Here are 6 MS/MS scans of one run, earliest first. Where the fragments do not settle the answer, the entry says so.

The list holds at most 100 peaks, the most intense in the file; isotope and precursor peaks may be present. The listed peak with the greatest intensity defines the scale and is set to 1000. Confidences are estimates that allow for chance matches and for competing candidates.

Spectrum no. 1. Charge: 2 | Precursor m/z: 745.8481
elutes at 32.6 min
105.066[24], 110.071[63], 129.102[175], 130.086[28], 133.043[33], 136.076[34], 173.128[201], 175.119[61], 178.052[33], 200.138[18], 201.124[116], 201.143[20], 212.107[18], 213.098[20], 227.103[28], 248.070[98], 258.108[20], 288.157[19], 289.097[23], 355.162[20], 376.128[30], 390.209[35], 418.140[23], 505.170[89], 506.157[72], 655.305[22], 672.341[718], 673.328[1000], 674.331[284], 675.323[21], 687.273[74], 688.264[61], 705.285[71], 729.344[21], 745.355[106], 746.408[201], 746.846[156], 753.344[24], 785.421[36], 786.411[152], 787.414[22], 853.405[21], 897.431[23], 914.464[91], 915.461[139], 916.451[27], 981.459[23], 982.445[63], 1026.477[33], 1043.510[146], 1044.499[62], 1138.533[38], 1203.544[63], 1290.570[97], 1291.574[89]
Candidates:
#1 SISC[Carbamidomethyl]QEIPGQ[Deamidated]QSR | strong, 90%
Formula: C59H99N19O24S
Cleavages seen: 8 of 12
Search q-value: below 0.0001
Species: Homo sapiens
Ion assignments: Imm-C(cam) at 133.043; a(2)+ at 173.128; y(1)+ at 175.119; b(2)+ at 201.124; SC[Carbamidomethyl] internal at 248.070; QE internal at 258.108; b(3)+ at 288.157; C[Carbamidomethyl]Q internal at 289.097; SC[Carbamidomethyl]Q internal at 376.128; y(3)+ at 390.209; C[Carbamidomethyl]QE internal at 418.140; SC[Carbamidomethyl]QE internal at 505.170; y(6)+ at 673.328; y(6)+ M+1 at 674.331; b(6)-H2O+ at 687.273; b(6)-NH3+ at 688.264; b(6)+ at 705.285; y(7)+ at 786.411; y(7)+ M+1 at 787.414; y(8)+ at 915.461; y(9)-NH3+ at 1026.477; y(9)+ at 1043.510; y(10)+ at 1203.544; y(11)+ at 1290.570; y(11)+ M+1 at 1291.574

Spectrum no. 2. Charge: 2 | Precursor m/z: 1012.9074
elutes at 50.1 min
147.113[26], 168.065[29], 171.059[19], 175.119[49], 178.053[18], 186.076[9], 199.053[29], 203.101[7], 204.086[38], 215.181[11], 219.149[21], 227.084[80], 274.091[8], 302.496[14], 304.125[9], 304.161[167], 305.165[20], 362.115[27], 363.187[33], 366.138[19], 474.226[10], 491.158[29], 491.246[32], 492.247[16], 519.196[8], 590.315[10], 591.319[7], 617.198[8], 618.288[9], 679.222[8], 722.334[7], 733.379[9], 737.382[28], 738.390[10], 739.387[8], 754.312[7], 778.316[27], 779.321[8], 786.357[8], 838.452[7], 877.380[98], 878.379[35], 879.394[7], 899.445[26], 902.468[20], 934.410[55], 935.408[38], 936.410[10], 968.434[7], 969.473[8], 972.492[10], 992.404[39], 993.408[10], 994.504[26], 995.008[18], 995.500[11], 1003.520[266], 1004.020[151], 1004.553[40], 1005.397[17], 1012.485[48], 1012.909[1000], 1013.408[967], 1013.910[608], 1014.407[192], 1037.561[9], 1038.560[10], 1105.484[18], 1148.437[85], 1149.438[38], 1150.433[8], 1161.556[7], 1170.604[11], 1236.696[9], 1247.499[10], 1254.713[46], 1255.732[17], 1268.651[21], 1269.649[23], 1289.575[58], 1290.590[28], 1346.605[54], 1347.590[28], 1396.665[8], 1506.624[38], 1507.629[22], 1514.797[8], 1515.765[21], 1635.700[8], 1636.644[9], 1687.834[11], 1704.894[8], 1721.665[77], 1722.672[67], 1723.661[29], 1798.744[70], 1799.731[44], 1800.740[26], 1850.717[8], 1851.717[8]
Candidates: no reliable match

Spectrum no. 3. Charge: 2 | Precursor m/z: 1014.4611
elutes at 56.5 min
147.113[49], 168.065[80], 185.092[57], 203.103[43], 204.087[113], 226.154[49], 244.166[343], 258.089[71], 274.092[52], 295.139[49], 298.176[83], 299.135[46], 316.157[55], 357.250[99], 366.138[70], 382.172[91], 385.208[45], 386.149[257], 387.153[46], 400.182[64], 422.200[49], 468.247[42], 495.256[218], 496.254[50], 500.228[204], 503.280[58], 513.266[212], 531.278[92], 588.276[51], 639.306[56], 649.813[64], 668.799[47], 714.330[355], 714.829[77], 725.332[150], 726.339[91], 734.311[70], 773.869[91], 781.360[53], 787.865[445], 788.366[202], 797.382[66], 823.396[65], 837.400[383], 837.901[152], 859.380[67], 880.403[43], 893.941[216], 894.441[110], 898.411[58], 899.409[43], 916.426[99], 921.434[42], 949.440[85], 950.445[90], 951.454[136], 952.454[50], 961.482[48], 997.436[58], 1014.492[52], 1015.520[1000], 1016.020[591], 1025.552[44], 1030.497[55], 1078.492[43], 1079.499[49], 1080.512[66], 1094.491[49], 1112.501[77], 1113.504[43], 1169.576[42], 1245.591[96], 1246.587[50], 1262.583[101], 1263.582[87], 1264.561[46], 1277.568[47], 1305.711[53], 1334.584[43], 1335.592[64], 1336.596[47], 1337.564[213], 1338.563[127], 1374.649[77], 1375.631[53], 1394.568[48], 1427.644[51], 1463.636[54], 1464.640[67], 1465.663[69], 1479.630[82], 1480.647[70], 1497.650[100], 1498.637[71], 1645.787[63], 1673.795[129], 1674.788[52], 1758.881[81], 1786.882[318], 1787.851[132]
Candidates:
#1 TTLSGAPC[Carbamidomethyl]QPW[Dioxidation]ASEATYR | weak, 40%
Ion assignments: b(2)-H2O+ at 185.092; b(2)+ at 203.103; b(3)-H2O+ at 298.176; b(4)-H2O+ at 385.208; y(3)-NH3+ at 422.200; a(6)+ at 503.280; b(6)-H2O+ at 513.266; b(6)+ at 531.278; y(5)+ at 639.306; y(7)+ at 797.382; b(9)-H2O+ at 898.411; b(9)-H2O+ M+1 at 899.409; b(9)+ at 916.426; y(8)-H2O+ at 997.436; y(9)-H2O+ at 1094.491; y(9)+ at 1112.501; y(9)+ M+1 at 1113.504; y(12)-H2O+ at 1479.630; y(12)+ at 1497.650

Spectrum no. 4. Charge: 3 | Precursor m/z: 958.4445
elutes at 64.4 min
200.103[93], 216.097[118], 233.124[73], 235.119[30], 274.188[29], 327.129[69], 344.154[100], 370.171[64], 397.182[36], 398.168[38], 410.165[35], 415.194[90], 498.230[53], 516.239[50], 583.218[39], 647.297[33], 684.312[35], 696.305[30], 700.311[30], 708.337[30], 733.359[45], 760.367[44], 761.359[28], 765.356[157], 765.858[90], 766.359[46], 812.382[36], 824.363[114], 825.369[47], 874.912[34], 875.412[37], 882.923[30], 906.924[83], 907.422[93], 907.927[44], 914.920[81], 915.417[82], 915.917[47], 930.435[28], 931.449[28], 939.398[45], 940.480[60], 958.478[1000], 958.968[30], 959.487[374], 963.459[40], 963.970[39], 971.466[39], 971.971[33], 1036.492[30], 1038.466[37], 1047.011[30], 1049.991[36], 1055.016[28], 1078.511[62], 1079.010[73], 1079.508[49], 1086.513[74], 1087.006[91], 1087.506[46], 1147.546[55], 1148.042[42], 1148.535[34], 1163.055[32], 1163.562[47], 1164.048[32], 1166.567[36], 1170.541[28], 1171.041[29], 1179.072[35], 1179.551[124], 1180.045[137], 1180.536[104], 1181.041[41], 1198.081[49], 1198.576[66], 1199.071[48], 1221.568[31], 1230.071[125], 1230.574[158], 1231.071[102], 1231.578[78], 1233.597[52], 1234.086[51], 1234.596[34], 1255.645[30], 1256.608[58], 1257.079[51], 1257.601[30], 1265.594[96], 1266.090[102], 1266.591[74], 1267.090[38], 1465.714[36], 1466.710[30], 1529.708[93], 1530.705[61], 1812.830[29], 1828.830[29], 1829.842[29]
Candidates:
#1 SGAQATWTELPW[Oxidation]PHEKVDGALC[Carbamidomethyl]M[Oxidation]EK | moderate, 70%
#2 SGAQATWTELP[Oxidation]WPHEKVDGALC[Carbamidomethyl]M[Oxidation]EK | very weak, 5%
Too few site-determining ions to place the modification firmly.
Ion assignments, taking the likeliest candidate: AQ internal at 200.103; b(3)+ at 216.097; PH internal at 235.119; b(4)-NH3+ at 327.129; b(4)+ at 344.154; b(5)-H2O+ at 397.182; b(5)-NH3+ at 398.168; b(5)+ at 415.194; b(6)-H2O+ at 498.230; b(6)+ at 516.239; y(4)+ at 583.218; b(7)-H2O+ at 684.312; y(5)+ at 696.305; y(13)-CH4SO++ at 733.359; y(7)-CH4SO+ at 760.367; y(13)++ at 765.356; y(13)++ M+1 at 765.858; y(13)++ M+2 at 766.359; y(7)+ at 824.363; y(7)+ M+1 at 825.369; y(15)-CH4SO++ at 882.923; y(15)++ at 914.920; y(15)++ M+1 at 915.417; y(15)++ M+2 at 915.917; y(8)+ at 939.398; y(16)++ at 971.466; y(16)++ M+1 at 971.971; y(9)+ at 1038.466; y(18)++ at 1086.513; y(18)++ M+1 at 1087.006; y(18)++ M+2 at 1087.506; y(19)-CH4SO++ at 1147.546; y(19)-CH4SO++ M+1 at 1148.042; y(19)-CH4SO++ M+2 at 1148.535; y(10)+ at 1166.567; y(19)-H2O++ at 1170.541; y(19)-H2O++ M+1 at 1171.041; y(19)++ at 1179.551; y(19)++ M+1 at 1180.045; y(19)++ M+2 at 1180.536; y(19)++ M+3 at 1181.041; y(20)++ at 1230.071; y(20)++ M+1 at 1230.574; y(20)++ M+2 at 1231.071; y(20)++ M+3 at 1231.578; y(21)-CH4SO++ at 1233.597; y(21)-NH3++ at 1257.079; y(21)++ at 1265.594; y(21)++ M+1 at 1266.090; y(21)++ M+2 at 1266.591; y(21)++ M+3 at 1267.090; y(13)-CH4SO+ at 1465.714; y(13)-CH4SO+ M+1 at 1466.710; y(13)+ at 1529.708; y(13)+ M+1 at 1530.705; y(15)+ at 1828.830; y(15)+ M+1 at 1829.842

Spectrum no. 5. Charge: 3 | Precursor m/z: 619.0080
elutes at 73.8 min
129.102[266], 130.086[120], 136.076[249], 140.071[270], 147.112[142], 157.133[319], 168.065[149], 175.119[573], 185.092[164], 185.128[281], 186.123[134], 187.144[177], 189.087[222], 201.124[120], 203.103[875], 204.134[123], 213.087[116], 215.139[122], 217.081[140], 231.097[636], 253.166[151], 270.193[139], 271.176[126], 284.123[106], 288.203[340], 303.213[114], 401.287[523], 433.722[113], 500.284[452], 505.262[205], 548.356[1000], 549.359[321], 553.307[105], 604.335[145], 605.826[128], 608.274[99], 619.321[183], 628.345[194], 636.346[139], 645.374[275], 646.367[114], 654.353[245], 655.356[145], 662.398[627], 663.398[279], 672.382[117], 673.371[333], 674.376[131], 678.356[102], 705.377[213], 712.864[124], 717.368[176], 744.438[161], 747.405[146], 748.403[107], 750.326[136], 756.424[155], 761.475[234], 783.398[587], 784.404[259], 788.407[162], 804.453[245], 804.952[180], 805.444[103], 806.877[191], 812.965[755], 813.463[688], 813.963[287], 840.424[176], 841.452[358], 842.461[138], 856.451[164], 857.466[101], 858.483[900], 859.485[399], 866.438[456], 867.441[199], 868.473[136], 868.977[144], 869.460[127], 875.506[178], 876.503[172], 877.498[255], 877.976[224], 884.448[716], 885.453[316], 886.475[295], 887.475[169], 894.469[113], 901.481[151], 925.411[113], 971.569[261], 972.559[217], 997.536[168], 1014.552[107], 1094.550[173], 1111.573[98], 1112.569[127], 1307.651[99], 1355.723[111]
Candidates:
#1 TELRPGETLNVN[Ammonia-loss]FLLR | weak, 55%
#2 TELRPGETLN[Ammonia-loss]VNFLLR | very weak, 20%
Too few site-determining ions to place the modification firmly.
Ion assignments, taking the likeliest candidate: y(1)+ at 175.119; TL-CO internal at 187.144; a(2)+ at 203.103; b(2)-H2O+ at 213.087; TL internal at 215.139; b(2)+ at 231.097; y(2)-H2O+ at 270.193; y(2)-NH3+ at 271.176; PGE internal at 284.123; y(2)+ at 288.203; y(3)+ at 401.287; b(8)-H2O++ at 433.722; b(4)+ at 500.284; y(4)+ at 548.356; y(4)+ M+1 at 549.359; b(11)++ at 605.826; y(5)-NH3+ at 628.345; b(6)-H2O+ at 636.346; y(5)+ at 645.374; b(6)+ at 654.353; b(6)+ M+1 at 655.356; y(6)+ at 744.438; y(13)-H2O++ at 747.405; y(13)++ at 756.424; b(7)+ at 783.398; b(7)+ M+1 at 784.404; y(14)-NH3++ at 804.453; y(14)-NH3++ M+1 at 804.952; y(14)++ at 812.965; y(14)++ M+1 at 813.463; y(14)++ M+2 at 813.963; y(7)-NH3+ at 841.452; y(7)-NH3+ M+1 at 842.461; a(8)+ at 856.451; y(7)+ at 858.483; y(7)+ M+1 at 859.485; b(8)-H2O+ at 866.438; b(8)-H2O+ M+1 at 867.441; y(15)-H2O++ at 868.473; y(15)-H2O++ M+1 at 868.977; y(15)++ at 877.498; b(8)+ at 884.448; b(8)+ M+1 at 885.453; y(8)+ at 971.569; b(9)+ at 997.536; b(10)-NH3+ at 1094.550; b(10)+ at 1111.573; b(10)+ M+1 at 1112.569; b(12)+ at 1307.651; y(12)+ at 1355.723

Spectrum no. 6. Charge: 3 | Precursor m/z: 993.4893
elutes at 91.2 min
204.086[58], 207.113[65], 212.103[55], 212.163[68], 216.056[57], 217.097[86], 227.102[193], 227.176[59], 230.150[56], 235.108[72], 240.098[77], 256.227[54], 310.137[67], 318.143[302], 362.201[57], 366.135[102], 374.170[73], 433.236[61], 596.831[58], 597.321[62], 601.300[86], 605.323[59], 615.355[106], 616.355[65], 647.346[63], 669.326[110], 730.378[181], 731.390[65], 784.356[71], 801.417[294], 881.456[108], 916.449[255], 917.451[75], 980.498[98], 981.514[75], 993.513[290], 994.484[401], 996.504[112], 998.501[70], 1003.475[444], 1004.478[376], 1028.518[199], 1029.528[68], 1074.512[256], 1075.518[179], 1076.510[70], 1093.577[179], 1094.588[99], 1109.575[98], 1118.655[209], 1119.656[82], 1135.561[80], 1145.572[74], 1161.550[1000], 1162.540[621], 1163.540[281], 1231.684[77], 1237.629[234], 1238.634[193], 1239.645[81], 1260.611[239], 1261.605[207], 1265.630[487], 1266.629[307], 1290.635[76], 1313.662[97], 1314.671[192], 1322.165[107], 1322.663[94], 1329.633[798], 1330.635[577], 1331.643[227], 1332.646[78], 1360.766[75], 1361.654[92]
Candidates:
#1 FSTPEFTILN[Deamidated]TFHIPSFTIDFVEM[Oxidation]K | moderate, 80%
Ion assignments: a(2)+ at 207.113; y(3)++ at 212.103; b(2)-H2O+ at 217.097; y(2)-CH4SO+ at 230.150; b(2)+ at 235.108; b(3)-H2O+ at 318.143; PEF internal at 374.170; y(5)+ at 669.326; y(6)+ at 784.356; y(8)-H2O+ at 980.498; y(8)+ at 998.501; y(17)++ at 1028.518; y(19)++ at 1135.561; y(9)+ at 1145.572; y(22)-NH3++ at 1313.662; y(22)++ at 1322.165; y(22)++ M+1 at 1322.663; y(11)+ at 1329.633; y(11)+ M+1 at 1330.635; y(11)+ M+2 at 1331.643; y(11)+ M+3 at 1332.646

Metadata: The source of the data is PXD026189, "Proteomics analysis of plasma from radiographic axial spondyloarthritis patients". The sample originates from Homo sapiens. Recorded for this sample: material: depleted plasma; treatment: adalimumab; clinical group: axial spondyloarthritis, non-responder. For digestion, trypsin was used. Instrument | Q Exactive HF.